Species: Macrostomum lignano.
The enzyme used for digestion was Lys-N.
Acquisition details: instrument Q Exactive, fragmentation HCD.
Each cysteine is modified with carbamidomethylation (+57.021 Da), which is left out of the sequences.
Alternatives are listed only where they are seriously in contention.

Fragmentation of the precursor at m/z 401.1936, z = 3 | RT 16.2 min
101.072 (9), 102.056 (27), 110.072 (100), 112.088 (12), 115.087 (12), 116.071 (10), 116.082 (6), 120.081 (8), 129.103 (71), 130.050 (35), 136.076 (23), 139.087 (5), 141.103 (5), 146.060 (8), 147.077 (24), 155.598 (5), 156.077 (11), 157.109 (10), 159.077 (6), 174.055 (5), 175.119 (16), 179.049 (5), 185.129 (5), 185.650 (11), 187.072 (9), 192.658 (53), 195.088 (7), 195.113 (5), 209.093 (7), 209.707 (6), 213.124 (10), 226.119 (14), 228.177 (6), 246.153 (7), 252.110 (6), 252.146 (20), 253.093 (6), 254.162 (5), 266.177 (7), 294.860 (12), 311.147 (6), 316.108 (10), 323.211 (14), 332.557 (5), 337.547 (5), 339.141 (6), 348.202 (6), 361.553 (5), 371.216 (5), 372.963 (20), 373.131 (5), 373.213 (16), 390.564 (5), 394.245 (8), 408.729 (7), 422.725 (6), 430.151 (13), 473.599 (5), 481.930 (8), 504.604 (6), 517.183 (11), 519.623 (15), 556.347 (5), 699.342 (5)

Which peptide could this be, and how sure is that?
  KLISGGESGGHC, 99%

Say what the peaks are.
y_1 (179.049) | y_2 (316.108) | y_3 (373.131) | y_3^2 (187.072) | y_4 (430.151) | y_5 (517.183) | b_6 (556.347) | imm E (102.056) | imm H (110.072)

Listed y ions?
y1, y2, y3, y4 and y5.

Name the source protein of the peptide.
VWFA domain-containing protein (A0A1I8FZQ7), residues 903 to 914 (shared; other genes: 6).

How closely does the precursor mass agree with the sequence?
+2.7 ppm, based on a calculated m/z of 401.1925.